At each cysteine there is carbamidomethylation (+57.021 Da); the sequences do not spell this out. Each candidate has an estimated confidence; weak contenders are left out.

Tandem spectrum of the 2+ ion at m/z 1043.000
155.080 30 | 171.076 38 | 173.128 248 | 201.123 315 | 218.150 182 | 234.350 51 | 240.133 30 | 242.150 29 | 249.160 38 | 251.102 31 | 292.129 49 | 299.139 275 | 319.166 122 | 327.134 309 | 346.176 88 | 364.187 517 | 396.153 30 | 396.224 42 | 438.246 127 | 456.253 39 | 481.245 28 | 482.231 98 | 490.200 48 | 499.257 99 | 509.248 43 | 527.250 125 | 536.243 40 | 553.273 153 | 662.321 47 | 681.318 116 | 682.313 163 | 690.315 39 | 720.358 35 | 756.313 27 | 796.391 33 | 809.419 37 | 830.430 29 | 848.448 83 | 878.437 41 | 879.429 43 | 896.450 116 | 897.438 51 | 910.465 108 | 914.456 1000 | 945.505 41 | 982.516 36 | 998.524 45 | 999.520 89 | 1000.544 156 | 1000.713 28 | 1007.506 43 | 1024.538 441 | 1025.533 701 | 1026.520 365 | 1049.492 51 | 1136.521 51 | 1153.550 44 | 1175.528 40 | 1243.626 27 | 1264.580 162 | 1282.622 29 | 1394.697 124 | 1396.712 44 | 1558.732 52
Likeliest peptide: SLYYYIQQDTKGDYQKA isolated at M+1 (0.80) or SLYYYIQ[+0.9840]QDTKGDYQKA (0.10)
Deamidation and a 13C precursor both add about 1 Da.
Explained peaks under the best match: 173.128: a_2+ | 201.123: b_2+ | 218.150: y_2+ | 346.176: b_3-H2O+ | 364.187: b_3+ | 490.200: internal YYY | 499.257: a_4+ | 527.250: b_4+ | 662.321: a_5+ | 681.318: y_6+ | 690.315: b_5+ | 809.419: y_7+ | 910.465: y_8+ | 1136.521: y_10-NH3+ | 1153.550: y_10+ | 1264.580: y_11-NH3+ | 1394.697: y_12+

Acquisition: This sample is of Homo sapiens origin. The sample: material: lung tissue; clinical group: adjacent non-tumor lung; method: label-free LC-MS/MS, Q Exactive, basic reversed-phase fractionation; fraction: bRPLC fraction 09. The data were collected using HCD fragmentation.